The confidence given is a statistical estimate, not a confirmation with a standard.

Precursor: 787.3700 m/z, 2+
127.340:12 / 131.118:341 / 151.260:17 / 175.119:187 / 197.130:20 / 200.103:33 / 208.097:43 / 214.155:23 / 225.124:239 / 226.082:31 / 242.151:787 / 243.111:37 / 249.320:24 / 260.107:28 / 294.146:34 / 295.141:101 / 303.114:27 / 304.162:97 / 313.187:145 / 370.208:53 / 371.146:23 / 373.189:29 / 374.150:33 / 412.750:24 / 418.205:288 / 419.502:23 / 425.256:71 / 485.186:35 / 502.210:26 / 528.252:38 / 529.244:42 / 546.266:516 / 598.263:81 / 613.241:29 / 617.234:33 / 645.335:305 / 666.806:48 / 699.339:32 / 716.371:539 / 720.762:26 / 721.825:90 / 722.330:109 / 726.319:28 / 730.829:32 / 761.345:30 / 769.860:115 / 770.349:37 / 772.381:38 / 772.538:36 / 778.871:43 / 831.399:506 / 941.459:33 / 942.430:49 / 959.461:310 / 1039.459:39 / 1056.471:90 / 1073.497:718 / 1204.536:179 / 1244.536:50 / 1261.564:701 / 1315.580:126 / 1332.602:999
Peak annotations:
- 175.119: y(1)
- 304.162: y(2)
- 418.205: y(3)
- 546.266: y(4)
- 645.335: y(5)
- 716.371: y(6)
- 831.399: y(7)
- 959.461: y(8)
- 1073.497: y(9)
- 1204.536: y(10)
- 1261.564: y(11)
- 1332.602: y(12)
- 666.806: y(12)(2+)
- 730.829: y(13)(2+)
- 242.151: b(2)
- 313.187: b(3)
- 370.208: b(4)
- 528.252: y(4)-H2O
- 529.244: y(4)-NH3
- 699.339: y(6)-NH3
- 942.430: y(8)-NH3
- 1056.471: y(9)-NH3
- 1244.536: y(11)-NH3
- 1315.580: y(12)-NH3
- 721.825: y(13)-H2O(2+)
- 225.124: b(2)-NH3
- 598.263: b(6)-NH3
- 726.319: b(7)-NH3
- 214.155: a(2)
- 778.871: p-NH3(2+)
- 200.103: QA internal
- 243.111: NQ internal
- 260.107: AGM internal
- 303.114: GMN internal
- 374.150: MNQ internal
- 722.330: y(13)-H2O(2+) iso1
ID: LQAGMNQDAVQNER [90%]
Formula: C62H104N22O24S
Theoretical neutral mass: 1572.7315 Da
Explained intensity: 86%
Organism: Homo sapiens
Stretches of unproven order: none

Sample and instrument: The analysed material came from Homo sapiens. Fragmentation mode: HCD.